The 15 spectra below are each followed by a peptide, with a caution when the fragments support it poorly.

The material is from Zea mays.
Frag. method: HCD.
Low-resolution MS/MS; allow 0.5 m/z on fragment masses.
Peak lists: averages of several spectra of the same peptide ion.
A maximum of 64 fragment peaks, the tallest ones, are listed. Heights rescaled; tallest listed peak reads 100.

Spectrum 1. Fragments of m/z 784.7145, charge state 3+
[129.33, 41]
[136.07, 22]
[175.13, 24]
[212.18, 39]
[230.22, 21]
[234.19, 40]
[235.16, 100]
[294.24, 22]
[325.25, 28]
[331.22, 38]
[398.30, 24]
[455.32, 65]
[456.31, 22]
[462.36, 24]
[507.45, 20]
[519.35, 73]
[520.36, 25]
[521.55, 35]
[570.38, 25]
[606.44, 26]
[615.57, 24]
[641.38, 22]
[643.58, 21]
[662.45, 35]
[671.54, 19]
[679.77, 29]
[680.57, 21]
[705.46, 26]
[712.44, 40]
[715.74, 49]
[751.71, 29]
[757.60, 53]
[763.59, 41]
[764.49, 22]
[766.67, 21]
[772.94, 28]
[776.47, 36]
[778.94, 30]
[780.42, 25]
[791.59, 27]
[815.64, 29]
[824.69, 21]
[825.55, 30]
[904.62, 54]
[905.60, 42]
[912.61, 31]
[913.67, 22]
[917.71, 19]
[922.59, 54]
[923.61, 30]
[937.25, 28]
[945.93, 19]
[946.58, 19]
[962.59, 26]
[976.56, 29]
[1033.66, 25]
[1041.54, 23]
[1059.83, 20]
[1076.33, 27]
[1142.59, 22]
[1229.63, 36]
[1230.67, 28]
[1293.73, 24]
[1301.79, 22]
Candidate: HPNILSFLHSTEAEAADGPAM[Oxidation]K, near certain
Formula: C102H158N28O34S; Cleavages seen: 10 of 21; Order not fixed by the main ion series: H1-P2, I4-S6, F7-L8, S10-E12, A13-E14, A16-D17, G18-A20, M21-K22
Annotated peaks: 294.24 y2 | 519.35 y5 | 705.46 y7 | 776.47 y8 | 976.56 y10 | 1293.73 y13 | 1059.83 y20(2+) | 235.16 b2 | 175.13 b3(2+) | 662.45 b6 | 922.59 b8 | 824.69 b15(2+) | 917.71 b17(2+) | 331.22 b3-H2O | 791.59 b7-H2O | 904.62 b8-H2O | 1041.54 b9-H2O | 615.57 b11-H2O(2+) | 815.64 b15-H2O(2+) | 462.36 y4 or b4 | 715.74 y14(2+) or b13-H2O(2+) | 937.25 b18-H2O(2+) or y18-H2O(2+) | 945.93 y18(2+) or b18(2+) | 778.94 parent-H2O(3+) | 520.36 y5 iso1 | 923.61 b8 iso1

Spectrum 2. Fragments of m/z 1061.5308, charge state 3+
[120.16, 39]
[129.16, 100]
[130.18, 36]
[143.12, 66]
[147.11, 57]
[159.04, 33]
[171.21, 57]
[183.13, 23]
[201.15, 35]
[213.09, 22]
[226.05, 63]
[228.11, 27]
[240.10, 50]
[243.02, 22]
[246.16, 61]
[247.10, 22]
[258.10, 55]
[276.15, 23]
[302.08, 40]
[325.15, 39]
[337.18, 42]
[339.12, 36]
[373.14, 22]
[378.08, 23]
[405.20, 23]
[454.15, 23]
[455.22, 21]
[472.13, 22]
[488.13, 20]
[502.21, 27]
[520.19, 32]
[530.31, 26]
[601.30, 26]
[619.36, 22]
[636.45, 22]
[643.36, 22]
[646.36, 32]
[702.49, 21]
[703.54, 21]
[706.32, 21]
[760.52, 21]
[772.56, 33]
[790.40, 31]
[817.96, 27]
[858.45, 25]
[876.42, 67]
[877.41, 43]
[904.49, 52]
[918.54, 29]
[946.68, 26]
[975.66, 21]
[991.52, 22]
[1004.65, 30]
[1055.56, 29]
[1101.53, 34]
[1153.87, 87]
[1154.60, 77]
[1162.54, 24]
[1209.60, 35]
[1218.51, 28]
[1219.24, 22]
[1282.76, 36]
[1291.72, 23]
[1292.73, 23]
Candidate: GLSVDFKEPQ[Deamidated]VAEFDDLEEDKFLNAVVK, near certain
Formula: C144H220N32O49; Cleavages seen: 17 of 27; Order not fixed by the main ion series: G1-L2, V4-D5, P9-V11, A12-F14, D16-L17, E19-D20, N24-V26
Annotated peaks: 147.11 y1 | 246.16 y2 | 530.31 y5 | 643.36 y6 | 790.40 y7 | 918.54 y8 | 1162.54 y10 | 1291.72 y11 | 646.36 y11(2+) | 760.52 y13(2+) | 817.96 y14(2+) | 991.52 y17(2+) | 1153.87 y20(2+) | 1218.51 y21(2+) | 1282.76 y22(2+) | 904.49 y23(3+) | 171.21 b2 | 258.10 b3 | 472.13 b5 | 619.36 b6 | 876.42 b8 | 946.68 b17(2+) | 129.16 y1-H2O | 228.11 y2-H2O | 240.10 b3-H2O | 454.15 b5-H2O | 858.45 b8-H2O | 143.12 a2 | 601.30 b6-H2O or b11(2+) | 1055.56 parent-H2O(3+) | 120.16 Imm-F | 877.41 b8 iso1

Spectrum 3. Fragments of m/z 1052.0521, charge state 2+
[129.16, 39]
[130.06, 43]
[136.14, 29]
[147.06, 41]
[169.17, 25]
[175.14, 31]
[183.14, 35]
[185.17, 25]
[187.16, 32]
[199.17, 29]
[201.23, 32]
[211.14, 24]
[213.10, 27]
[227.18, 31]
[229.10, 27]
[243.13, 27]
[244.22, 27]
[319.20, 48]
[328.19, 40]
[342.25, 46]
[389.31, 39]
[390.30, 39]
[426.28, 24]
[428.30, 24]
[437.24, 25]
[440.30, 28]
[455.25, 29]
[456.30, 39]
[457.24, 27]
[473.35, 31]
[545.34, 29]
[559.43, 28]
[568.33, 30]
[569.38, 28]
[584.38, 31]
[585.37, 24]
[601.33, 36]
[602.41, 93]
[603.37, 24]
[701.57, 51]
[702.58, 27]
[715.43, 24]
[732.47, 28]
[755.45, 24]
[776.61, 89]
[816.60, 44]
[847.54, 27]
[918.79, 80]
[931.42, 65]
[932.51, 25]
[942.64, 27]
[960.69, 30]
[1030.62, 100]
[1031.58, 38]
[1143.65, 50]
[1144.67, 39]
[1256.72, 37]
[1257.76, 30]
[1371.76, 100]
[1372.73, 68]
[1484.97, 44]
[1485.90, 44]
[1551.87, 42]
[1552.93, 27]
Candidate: FGNATQIDLIVDDVGGVLEK, near certain
Formula: C93H151N23O32; Cleavages seen: 13 of 19; Order not fixed by the main ion series: F1-N3, A4-Q6, G16-V17, L18-E19
Annotated peaks: 147.06 y1 | 389.31 y3 | 545.34 y5 | 602.41 y6 | 701.57 y7 | 816.60 y8 | 931.42 y9 | 1030.62 y10 | 1143.65 y11 | 1256.72 y12 | 1371.76 y13 | 1484.97 y14 | 319.20 b3 | 732.47 b7 | 847.54 b8 | 960.69 b9 | 129.16 y1-H2O | 187.16 b2-H2O | 473.35 b5-H2O | 601.33 b6-H2O | 715.43 b7-NH3 | 942.64 b9-H2O | 603.37 y6 iso1 | 702.58 y7 iso1 | 1031.58 y10 iso1 | 1144.67 y11 iso1 | 1257.76 y12 iso1 | 1372.73 y13 iso1 | 1485.90 y14 iso1

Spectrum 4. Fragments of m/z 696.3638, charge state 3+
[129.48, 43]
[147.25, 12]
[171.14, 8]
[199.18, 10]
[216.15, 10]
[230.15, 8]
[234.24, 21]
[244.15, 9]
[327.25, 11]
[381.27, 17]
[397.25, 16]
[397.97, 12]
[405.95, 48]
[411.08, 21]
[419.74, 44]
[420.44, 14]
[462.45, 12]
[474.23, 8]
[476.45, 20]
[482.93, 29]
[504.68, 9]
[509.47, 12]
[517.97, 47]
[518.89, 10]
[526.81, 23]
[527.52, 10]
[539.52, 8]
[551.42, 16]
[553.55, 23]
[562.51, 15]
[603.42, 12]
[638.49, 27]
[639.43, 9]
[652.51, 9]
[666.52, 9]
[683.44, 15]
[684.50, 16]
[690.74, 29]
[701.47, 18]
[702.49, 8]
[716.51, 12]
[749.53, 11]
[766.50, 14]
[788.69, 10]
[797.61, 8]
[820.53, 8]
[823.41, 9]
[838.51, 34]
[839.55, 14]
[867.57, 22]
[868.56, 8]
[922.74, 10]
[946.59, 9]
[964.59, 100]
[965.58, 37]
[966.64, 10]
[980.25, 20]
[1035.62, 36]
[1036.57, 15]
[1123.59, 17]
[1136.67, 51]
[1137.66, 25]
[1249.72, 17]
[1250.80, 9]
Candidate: KDEINTHLTAPTQSGLFSK, near certain
Formula: C91H147N25O31; Cleavages seen: 15 of 18; Order not fixed by the main ion series: E3-T6
Annotated peaks: 147.25 y1 | 234.24 y2 | 381.27 y3 | 551.42 y5 | 638.49 y6 | 766.50 y7 | 867.57 y8 | 964.59 y9 | 482.93 y9(2+) | 1035.62 y10 | 1136.67 y11 | 1249.72 y12 | 922.74 y17(2+) | 980.25 y18(2+) | 244.15 b2 | 701.47 b6 | 838.51 b7 | 419.74 b7(2+) | 526.81 b9(2+) | 1123.59 b10 | 562.51 b10(2+) | 797.61 b15(2+) | 946.59 y9-H2O | 509.47 y10-H2O(2+) | 683.44 b6-H2O | 820.53 b7-H2O | 553.55 b10-H2O(2+) | 652.51 b12-H2O(2+) | 716.51 b13-H2O(2+) | 788.69 b15-H2O(2+) | 216.15 a2 or y2-H2O | 476.45 b8(2+) or y4-H2O | 517.97 b9-H2O(2+) or y10(2+) | 690.74 parent-H2O(3+) | 639.43 y6 iso1 | 702.49 b6 iso1 | 839.55 b7 iso1 | 868.56 y8 iso1 | 965.58 y9 iso1 | 1036.57 y10 iso1 | 1137.66 y11 iso1 | 1250.80 y12 iso1

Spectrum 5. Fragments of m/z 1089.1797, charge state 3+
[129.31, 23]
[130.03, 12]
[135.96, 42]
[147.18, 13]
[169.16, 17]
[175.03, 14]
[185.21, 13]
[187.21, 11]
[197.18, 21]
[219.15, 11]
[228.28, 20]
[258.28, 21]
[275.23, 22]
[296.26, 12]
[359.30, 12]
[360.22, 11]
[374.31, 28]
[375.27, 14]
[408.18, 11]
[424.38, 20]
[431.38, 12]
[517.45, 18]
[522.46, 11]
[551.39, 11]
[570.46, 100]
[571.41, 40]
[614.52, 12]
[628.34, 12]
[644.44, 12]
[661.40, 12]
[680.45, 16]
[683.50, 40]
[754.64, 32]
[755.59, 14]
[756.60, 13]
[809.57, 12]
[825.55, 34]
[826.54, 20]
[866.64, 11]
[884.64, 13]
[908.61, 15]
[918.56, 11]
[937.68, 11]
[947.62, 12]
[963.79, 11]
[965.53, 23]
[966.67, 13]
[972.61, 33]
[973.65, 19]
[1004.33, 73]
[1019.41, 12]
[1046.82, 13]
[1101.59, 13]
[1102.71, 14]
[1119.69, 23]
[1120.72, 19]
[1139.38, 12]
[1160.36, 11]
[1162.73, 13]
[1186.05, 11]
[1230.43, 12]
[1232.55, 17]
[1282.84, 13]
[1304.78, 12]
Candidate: LAC[Carbamidomethyl]TAYEGVDQDSTLEDDYFFAALPVVQK, near certain
Formula: C146H217N33O50S; Cleavages seen: 14 of 28; Order not fixed by the main ion series: L1-A2, C3-A5, E7-V9, D10-D18, P25-V26
Annotated peaks: 147.18 y1 | 275.23 y2 | 374.31 y3 | 570.46 y5 | 683.50 y6 | 754.64 y7 | 825.55 y8 | 972.61 y9 | 1119.69 y10 | 1282.84 y11 | 185.21 b2 | 517.45 b5 | 680.45 b6 | 965.53 b9 | 1102.71 y10-NH3 | 135.96 Imm-Y | 571.41 y5 iso1 | 755.59 y7 iso1 | 826.54 y8 iso1 | 966.67 b9 iso1 | 973.65 y9 iso1 | 1120.72 y10 iso1

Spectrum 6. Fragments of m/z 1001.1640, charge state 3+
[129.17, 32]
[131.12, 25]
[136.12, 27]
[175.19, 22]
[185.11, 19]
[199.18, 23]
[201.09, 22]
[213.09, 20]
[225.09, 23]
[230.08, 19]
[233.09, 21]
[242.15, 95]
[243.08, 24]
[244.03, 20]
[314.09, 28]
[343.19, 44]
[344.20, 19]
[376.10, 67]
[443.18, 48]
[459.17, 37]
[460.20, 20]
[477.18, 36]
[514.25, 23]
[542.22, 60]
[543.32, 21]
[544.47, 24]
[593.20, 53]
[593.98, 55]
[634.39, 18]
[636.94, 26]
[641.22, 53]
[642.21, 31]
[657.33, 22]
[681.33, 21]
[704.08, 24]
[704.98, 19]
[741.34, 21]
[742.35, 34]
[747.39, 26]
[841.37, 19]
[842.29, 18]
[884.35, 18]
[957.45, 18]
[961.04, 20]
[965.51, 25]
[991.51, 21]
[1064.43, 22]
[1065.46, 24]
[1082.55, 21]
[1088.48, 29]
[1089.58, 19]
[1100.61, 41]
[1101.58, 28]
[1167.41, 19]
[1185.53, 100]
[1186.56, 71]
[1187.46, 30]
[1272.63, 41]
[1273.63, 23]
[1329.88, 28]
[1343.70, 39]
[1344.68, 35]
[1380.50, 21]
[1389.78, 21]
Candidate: IQ[Deamidated]TPTDEVVVPYDTVASPPEDLEETKK, very likely
Formula: C132H209N29O50; Cleavages seen: 12 of 26; Order not fixed by the main ion series: I1-Q2, P4-T5, E7-V8, V9-A16, E20-D21, T25-K27
Annotated peaks: 376.10 y3 | 634.39 y5 | 747.39 y6 | 991.51 y8 | 1088.48 y9 | 1185.53 y10 | 593.20 y10(2+) | 1272.63 y11 | 636.94 y11(2+) | 1329.88 y24(2+) | 1380.50 y25(2+) | 542.22 b5 | 657.33 b6 | 443.18 b8(2+) | 957.45 b18(2+) | 225.09 b2-H2O | 1065.46 b10-H2O | 514.25 a5 | 1343.70 y12 or b12 | 136.12 Imm-Y | 543.32 b5 iso1 | 1089.58 y9 iso1 | 1186.56 y10 iso1 | 1273.63 y11 iso1

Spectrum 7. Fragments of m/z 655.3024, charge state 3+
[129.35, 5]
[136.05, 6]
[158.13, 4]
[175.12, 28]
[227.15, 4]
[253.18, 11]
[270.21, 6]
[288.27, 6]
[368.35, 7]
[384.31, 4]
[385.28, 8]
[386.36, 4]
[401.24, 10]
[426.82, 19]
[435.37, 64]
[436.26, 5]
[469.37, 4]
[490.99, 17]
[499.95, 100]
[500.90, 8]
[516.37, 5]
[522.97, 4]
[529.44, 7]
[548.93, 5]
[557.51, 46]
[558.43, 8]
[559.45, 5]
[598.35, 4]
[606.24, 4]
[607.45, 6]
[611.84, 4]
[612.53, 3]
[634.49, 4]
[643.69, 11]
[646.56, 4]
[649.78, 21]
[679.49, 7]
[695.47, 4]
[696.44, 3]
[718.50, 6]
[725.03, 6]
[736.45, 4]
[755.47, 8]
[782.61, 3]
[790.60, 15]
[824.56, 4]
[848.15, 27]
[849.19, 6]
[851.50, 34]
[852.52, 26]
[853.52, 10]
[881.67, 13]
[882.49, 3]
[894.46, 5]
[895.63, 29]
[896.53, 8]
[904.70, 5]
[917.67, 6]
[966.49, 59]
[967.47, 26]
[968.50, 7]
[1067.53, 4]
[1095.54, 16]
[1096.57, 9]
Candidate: IRDMYGDDEPSRQPER, near certain
Formula: C80H126N26O30S; Cleavages seen: 11 of 15; Order not fixed by the main ion series: I1-R2, P10-R12, P14-E15
Annotated peaks: 175.12 y1 | 401.24 y3 | 529.44 y4 | 435.37 y7(2+) | 499.95 y8(2+) | 557.51 y9(2+) | 643.69 y11(2+) | 725.03 y12(2+) | 790.60 y13(2+) | 848.15 y14(2+) | 270.21 b2 | 385.28 b3 | 516.37 b4 | 679.49 b5 | 736.45 b6 | 851.50 b7 | 966.49 b8 | 1095.54 b9 | 782.61 b13(2+) | 895.63 b15(2+) | 158.13 y1-NH3 | 384.31 y3-NH3 | 755.47 y6-NH3 | 490.99 y8-H2O(2+) | 253.18 b2-NH3 | 368.35 b3-NH3 | 136.05 Imm-Y | 967.47 b8 iso1 | 1096.57 b9 iso1

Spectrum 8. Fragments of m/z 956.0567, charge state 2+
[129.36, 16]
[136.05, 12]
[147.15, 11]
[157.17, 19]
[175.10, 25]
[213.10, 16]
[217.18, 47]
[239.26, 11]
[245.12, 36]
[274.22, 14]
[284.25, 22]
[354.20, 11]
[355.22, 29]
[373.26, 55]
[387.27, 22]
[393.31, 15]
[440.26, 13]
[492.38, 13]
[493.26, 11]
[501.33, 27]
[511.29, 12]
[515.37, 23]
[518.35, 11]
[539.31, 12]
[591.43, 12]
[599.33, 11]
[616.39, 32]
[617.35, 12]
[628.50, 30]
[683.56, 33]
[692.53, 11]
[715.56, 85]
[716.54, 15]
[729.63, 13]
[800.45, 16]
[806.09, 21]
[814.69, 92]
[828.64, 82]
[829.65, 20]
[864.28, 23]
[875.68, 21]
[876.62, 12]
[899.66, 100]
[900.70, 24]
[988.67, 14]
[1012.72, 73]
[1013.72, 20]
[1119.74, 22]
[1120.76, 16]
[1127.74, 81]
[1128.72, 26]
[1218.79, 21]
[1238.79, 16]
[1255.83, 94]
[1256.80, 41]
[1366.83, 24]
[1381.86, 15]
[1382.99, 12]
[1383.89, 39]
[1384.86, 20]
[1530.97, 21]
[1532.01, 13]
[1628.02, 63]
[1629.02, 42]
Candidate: IAVPFQQDLALSLQLVR, near certain
Formula: C88H147N23O24; Cleavages seen: 14 of 16; Order not fixed by the main ion series: I1-A2, S12-L13
Annotated peaks: 175.10 y1 | 274.22 y2 | 387.27 y3 | 515.37 y4 | 715.56 y6 | 828.64 y7 | 899.66 y8 | 1012.72 y9 | 1127.74 y10 | 1255.83 y11 | 1383.89 y12 | 692.53 y12(2+) | 1530.97 y13 | 1628.02 y14 | 814.69 y14(2+) | 864.28 y15(2+) | 284.25 b3 | 1238.79 y11-NH3 | 1366.83 y12-NH3 | 683.56 y12-H2O(2+) | 157.17 y1-H2O or a2 | 628.50 y5 or a6 | 716.54 y6 iso1 | 829.65 y7 iso1 | 900.70 y8 iso1 | 1013.72 y9 iso1 | 1128.72 y10 iso1 | 1256.80 y11 iso1 | 1384.86 y12 iso1 | 1532.01 y13 iso1 | 1629.02 y14 iso1

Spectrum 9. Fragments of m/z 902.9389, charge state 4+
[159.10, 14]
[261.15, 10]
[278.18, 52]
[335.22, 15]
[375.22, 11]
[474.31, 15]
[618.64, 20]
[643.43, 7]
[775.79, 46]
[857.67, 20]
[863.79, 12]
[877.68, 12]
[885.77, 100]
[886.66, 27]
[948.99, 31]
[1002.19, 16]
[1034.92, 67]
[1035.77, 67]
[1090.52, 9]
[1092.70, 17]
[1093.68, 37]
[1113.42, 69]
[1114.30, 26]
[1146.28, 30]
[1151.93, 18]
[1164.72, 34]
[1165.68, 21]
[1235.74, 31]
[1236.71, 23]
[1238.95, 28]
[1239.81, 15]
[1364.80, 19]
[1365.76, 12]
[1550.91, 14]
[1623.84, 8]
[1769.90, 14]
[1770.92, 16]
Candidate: GVYNGPC[Carbamidomethyl]GTNLNHGVTVVGYGQEAAGGDRYWIVK, very likely
Formula: C159H238N46O49S; Cleavages seen: 11 of 33; Order not fixed by the main ion series: G1-V2, Y3-L11, N12-H13, G14-V15, T16-V18, G21-Q22, G26-K34
Annotated peaks: 1093.68 y9 | 1164.72 y10 | 1235.74 y11 | 618.64 y11(2+) | 1364.80 y12 | 775.79 y14(2+) | 1769.90 y16 | 885.77 y16(2+) | 1034.92 y19(2+) | 1113.42 y21(2+) | 1238.95 y23(2+) | 1151.93 y32(3+) | 948.99 b19(2+) | 1550.91 y29-H2O(2+) | 474.31 b5-NH3 | 1623.84 b16-H2O | 159.10 Imm-W | 1165.68 y10 iso1 | 1236.71 y11 iso1 | 1365.76 y12 iso1 | 1770.92 y16 iso1

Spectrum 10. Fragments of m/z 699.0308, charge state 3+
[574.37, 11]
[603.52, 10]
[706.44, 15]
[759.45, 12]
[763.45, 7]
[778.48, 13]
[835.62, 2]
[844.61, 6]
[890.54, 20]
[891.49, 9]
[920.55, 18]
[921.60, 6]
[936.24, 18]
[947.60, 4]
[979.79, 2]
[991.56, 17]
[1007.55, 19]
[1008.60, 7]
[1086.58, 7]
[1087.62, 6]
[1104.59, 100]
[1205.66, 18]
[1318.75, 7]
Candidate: HSPSPSLALTPSSASTSSRPK, very likely
Formula: C88H147N27O32; Cleavages seen: 9 of 20; Order not fixed by the main ion series: P3-L7, S13-T16, S17-K21
Annotated peaks: 574.37 y5 | 920.55 y9 | 1007.55 y10 | 1104.59 y11 | 1205.66 y12 | 603.52 y12(2+) | 1318.75 y13 | 936.24 y19(2+) | 979.79 y20(2+) | 706.44 b7 | 890.54 b9 | 991.56 b10 | 1086.58 y11-H2O | 759.45 b8-H2O | 891.49 b9 iso1 | 921.60 y9 iso1 | 1008.60 y10 iso1

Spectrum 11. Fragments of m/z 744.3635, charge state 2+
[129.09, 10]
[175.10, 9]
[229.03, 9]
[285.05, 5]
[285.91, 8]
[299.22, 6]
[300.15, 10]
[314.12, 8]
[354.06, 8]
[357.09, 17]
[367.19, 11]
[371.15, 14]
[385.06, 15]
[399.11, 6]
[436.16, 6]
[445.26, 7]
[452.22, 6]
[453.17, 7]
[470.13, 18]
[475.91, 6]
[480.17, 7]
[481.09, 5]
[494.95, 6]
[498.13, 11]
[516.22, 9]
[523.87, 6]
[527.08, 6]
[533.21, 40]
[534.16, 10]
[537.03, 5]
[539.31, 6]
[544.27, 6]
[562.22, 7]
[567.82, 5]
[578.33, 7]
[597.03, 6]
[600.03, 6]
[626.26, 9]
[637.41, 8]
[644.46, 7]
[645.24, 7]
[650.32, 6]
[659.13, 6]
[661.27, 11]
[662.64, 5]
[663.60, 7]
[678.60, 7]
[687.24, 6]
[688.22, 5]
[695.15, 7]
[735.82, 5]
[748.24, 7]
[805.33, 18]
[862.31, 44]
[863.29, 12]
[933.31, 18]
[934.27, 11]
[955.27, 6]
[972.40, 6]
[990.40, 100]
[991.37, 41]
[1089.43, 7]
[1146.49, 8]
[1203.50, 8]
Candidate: IGGGGGVGAGGSQPSSSR, near certain
Formula: C58H98N22O24; Cleavages seen: 12 of 17; Order not fixed by the main ion series: I1-G4
Annotated peaks: 175.10 y1 | 436.16 y4 | 533.21 y5 | 661.27 y6 | 748.24 y7 | 805.33 y8 | 862.31 y9 | 933.31 y10 | 990.40 y11 | 1089.43 y12 | 1146.49 y13 | 1203.50 y14 | 285.05 b4 | 399.11 b6 | 498.13 b7 | 626.26 b9 | 955.27 b13 | 516.22 y5-NH3 | 972.40 y11-H2O | 480.17 b7-H2O | 314.12 a5 | 371.15 a6 | 470.13 a7 | 534.16 y5 iso1 | 863.29 y9 iso1 | 934.27 y10 iso1 | 991.37 y11 iso1

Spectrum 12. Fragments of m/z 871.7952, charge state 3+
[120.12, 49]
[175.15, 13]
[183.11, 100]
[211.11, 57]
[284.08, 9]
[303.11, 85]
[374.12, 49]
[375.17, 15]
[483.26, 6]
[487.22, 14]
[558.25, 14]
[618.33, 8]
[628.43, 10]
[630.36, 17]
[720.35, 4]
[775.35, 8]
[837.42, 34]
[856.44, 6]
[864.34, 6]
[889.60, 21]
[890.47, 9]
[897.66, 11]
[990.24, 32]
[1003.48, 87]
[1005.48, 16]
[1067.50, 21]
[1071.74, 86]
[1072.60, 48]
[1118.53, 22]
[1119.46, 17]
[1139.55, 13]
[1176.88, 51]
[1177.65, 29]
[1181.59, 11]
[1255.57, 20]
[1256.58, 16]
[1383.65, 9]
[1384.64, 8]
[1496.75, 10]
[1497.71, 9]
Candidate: FIPIYLAQGILQ[Deamidated]HDPFEVLDQR, toss-up or FIPIYLAQ[Deamidated]GILQHDPFEVLDQR, toss-up
Annotated peaks under the best match: 175.15 y1 | 303.11 y2 | 630.36 y5 | 1003.48 y8 | 1118.53 y9 | 1255.57 y10 | 628.43 y10(2+) | 1384.64 y11 | 990.24 y17(2+) | 1071.74 y18(2+) | 1176.88 y20(2+) | 374.12 b6(2+) | 889.60 y15-H2O(2+) | 120.12 Imm-F | 1119.46 y9 iso1 | 1256.58 y10 iso1

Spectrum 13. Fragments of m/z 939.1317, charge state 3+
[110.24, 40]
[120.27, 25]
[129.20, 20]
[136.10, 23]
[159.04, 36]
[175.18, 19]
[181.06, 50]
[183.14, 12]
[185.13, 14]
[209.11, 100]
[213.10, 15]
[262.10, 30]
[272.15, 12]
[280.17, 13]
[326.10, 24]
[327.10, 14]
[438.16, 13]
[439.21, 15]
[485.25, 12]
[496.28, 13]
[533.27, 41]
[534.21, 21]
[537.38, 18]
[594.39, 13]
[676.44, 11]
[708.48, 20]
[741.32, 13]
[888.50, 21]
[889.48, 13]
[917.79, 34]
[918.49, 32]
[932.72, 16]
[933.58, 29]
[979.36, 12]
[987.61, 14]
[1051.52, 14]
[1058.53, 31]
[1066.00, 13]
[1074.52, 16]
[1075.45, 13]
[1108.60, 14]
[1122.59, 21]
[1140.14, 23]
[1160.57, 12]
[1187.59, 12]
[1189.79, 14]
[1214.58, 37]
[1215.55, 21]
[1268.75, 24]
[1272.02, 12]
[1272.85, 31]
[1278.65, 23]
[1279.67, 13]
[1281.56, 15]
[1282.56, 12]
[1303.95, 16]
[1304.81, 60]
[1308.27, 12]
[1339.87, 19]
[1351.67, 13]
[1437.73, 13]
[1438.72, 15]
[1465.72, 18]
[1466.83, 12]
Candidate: HAAGTVGFFWLVNHGVAEELM[Oxidation]GGMLR, near certain
Formula: C127H191N35O34S2; Cleavages seen: 15 of 25; Order not fixed by the main ion series: G4-T5, G7-F8, V12-N13, G15-V16, E18-M21, G22-L25
Annotated peaks: 175.18 y1 | 533.27 y5 | 1051.52 y9 | 1122.59 y10 | 1278.65 y12 | 708.48 y13(2+) | 1140.14 y20(2+) | 1189.79 y21(2+) | 1339.87 y25(2+) | 209.11 b2 | 280.17 b3 | 438.16 b5 | 537.38 b6 | 741.32 b8 | 888.50 b9 | 1074.52 b10 | 1187.59 b11 | 262.10 b3-H2O | 181.06 a2 | 594.39 b7 or b11(2+) | 1268.75 y23(2+) or b12-H2O | 110.24 Imm-H | 159.04 Imm-W | 889.48 b9 iso1 | 1075.45 b10 iso1 | 1279.67 y12 iso1

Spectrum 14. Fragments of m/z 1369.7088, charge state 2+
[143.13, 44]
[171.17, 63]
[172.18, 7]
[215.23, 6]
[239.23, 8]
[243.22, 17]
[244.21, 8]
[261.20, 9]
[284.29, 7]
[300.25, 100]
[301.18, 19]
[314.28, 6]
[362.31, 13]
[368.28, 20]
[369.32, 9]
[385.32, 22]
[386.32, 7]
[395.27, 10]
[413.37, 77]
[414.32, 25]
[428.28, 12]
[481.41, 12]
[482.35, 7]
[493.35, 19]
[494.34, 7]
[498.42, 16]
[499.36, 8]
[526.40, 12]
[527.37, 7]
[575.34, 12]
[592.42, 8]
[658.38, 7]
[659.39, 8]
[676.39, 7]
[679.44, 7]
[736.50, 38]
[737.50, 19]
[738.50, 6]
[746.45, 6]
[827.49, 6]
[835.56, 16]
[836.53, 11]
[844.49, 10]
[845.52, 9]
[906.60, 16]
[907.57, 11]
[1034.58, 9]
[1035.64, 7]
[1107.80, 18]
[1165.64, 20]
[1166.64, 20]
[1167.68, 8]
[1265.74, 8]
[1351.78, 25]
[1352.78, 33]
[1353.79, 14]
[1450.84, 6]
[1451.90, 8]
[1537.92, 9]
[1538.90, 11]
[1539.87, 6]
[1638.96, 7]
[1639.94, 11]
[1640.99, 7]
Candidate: GLELIPSKNFTSVSVMQ[Deamidated]AVGSVMTNK, very likely or GLELIPSKN[Deamidated]FTSVSVMQAVGSVMTNK, long shot
Formula: C119H200N30O39S2; Cleavages seen: 19 of 25; Order not fixed by the main ion series: G1-L2, P6-F10, N25-K26
Annotated peaks under the best match: 261.20 y2 | 362.31 y3 | 493.35 y4 | 592.42 y5 | 679.44 y6 | 736.50 y7 | 835.56 y8 | 906.60 y9 | 1035.64 y10 | 1166.64 y11 | 1265.74 y12 | 1352.78 y13 | 1451.90 y14 | 1538.90 y15 | 1639.94 y16 | 171.17 b2 | 300.25 b3 | 413.37 b4 | 526.40 b5 | 243.22 y2-H2O | 575.34 y5-NH3 | 395.27 b4-H2O | 143.13 a2 | 385.32 a4 | 498.42 a5 | 414.32 b4 iso1 | 494.34 y4 iso1 | 737.50 y7 iso1 | 836.53 y8 iso1 | 907.57 y9 iso1 | 1167.68 y11 iso1 | 1353.79 y13 iso1 | 1539.87 y15 iso1 | 1640.99 y16 iso1

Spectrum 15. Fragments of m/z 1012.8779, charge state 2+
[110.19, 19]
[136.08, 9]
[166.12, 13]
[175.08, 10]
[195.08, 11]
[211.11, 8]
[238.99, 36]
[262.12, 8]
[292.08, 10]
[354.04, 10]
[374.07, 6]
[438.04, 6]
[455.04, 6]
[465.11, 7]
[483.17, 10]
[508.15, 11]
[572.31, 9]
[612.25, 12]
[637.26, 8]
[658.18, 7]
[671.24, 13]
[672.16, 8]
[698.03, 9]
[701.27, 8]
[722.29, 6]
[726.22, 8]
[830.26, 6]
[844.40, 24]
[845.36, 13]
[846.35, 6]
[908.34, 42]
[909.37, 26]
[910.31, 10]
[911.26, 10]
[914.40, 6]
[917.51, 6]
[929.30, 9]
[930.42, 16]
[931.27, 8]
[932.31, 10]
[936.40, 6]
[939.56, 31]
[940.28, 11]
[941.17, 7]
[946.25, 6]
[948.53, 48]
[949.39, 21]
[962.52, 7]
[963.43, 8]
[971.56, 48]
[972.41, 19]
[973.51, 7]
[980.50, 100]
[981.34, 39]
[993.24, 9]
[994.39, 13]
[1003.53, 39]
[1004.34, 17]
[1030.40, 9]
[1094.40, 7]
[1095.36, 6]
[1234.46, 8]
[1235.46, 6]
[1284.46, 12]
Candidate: HTDEEN[Deamidated]GM[Oxidation]TYEEYM[Oxidation]SR, near certain
Formula: C81H117N21O36S2; Cleavages seen: 11 of 15; Order not fixed by the main ion series: H1-T2, N6-M8, Y13-M14
Annotated peaks: 175.08 y1 | 262.12 y2 | 572.31 y4 | 701.27 y5 | 830.26 y6 | 993.24 y7 | 1094.40 y8 | 238.99 b2 | 354.04 b3 | 483.17 b4 | 612.25 b5 | 465.11 b4-H2O | 914.40 b8-NH3 | 211.11 a2 | 455.04 a4 | 1003.53 parent-H2O(2+) | 136.08 Imm-Y